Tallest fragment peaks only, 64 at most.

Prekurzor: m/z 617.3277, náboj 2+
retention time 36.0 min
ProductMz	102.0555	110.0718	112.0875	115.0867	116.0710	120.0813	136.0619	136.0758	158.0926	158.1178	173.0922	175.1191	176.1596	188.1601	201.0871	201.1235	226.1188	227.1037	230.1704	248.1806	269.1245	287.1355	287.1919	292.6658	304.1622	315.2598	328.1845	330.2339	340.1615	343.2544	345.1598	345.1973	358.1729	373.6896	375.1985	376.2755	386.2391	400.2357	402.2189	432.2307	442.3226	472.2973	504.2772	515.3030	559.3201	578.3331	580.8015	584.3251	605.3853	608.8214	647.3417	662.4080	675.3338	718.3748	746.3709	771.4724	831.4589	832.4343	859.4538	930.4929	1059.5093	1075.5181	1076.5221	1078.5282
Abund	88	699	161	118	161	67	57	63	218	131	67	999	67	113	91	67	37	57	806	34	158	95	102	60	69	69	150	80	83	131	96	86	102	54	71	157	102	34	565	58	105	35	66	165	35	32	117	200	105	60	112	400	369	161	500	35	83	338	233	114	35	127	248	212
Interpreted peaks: 175.1191 [y1] | 304.1622 [y2] | 375.1985 [y3] | 559.3201 [y5] | 832.4343 [y7] | 287.1919 [b1] | 402.2189 [b2] | 515.3030 [b3] | 675.3338 [b4] | 746.3709 [b5] | 859.4538 [b6] | 930.4929 [b7] | 158.0926 [y1-NH3] | 287.1355 [y2-NH3] | 358.1729 [y3-NH3] | 647.3417 [a4] | 718.3748 [a5] | 831.4589 [a6] | 345.1598 [internal LC[Carbamidomethyl]A] | 102.0555 [E immonium] | 112.0875 [R-NH3 immonium] | 230.1704 [cleaved tag]
Candidate: [TMT6plex]-GDLC[Carbamidomethyl]ALAER [secure, 99%]
Modifications: a TMT 6/10/11-plex tag on the N-terminus and carbamidomethylation on C4 | Theoretical neutral mass: 1232.6386 Da | Precursor error: +1.8 ppm | Cleavages seen: 8 of 8 | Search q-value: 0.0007 | Protein match: Biogenesis of lysosome-related organelles complex 1 subunit 3 (Bloc1s3, Q5U5M8) | Location: 158-166 | Taxon: Mus musculus | Measured neutral mass: 1232.641 Da | Residues the ladder does not order: none

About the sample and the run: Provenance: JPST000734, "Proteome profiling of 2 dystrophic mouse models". Source organism: Mus musculus. Conditions of this sample: strain: C57BL/6 background; material: tibialis anterior muscle; health: mixed: healthy and Duchenne muscular dystrophy models; time: 80 weeks of age; multiplexed genotypes: wild type, mdx, mdx52 (3 mice each); fraction: IEF fraction 35. Digestion enzyme: trypsin. These are HCD spectra acquired on Q Exactive.